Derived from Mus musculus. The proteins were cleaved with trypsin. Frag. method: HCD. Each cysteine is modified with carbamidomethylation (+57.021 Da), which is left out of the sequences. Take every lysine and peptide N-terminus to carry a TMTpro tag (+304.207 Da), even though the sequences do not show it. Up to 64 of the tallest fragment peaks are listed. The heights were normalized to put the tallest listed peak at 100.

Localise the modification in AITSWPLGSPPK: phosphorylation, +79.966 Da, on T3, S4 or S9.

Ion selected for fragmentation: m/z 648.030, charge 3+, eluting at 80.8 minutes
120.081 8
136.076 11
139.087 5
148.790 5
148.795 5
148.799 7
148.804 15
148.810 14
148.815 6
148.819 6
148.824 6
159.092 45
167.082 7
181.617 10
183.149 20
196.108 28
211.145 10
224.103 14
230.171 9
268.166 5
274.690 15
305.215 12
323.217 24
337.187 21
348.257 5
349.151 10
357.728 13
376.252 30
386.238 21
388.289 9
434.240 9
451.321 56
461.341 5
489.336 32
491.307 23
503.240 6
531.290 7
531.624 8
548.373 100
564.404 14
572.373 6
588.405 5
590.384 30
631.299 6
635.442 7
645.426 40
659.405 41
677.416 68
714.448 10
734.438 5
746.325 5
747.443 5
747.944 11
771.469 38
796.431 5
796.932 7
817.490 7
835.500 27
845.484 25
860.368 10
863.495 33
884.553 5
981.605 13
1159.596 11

The site that agrees with b4 at 677.416 and b5 at 863.495 is S9 and not S4. Supporting ion data: b3 at 590.384, b4 at 677.416 and b5 at 863.495. Fit: S9, not T3. Localized to S9: AITSWPLGS(+79.97)PPK.

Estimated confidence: 99%
Explained peaks: 451.321 y1, 548.373 y2, 274.690 y2(2+), 645.426 y3, 323.217 y3(2+), 376.252 b1, 489.336 b2, 590.384 b3, 677.416 b4, 863.495 b5, 714.448 y4-H3PO4, 357.728 y4-H3PO4(2+), 771.469 y5-H3PO4, 386.238 y5-H3PO4(2+), 884.553 y6-H3PO4, 981.605 y7-H3PO4, 491.307 y7-H3PO4(2+), 531.290 y7-H2O(2+), 572.373 b3-H2O, 659.405 b4-H2O, 845.484 b5-H2O, 348.257 a1, 461.341 a2, 835.500 a5, 183.149 PL-CO internal, 211.145 PL internal, 268.166 PLG internal, 159.092 immonium W, 305.215 cleaved tag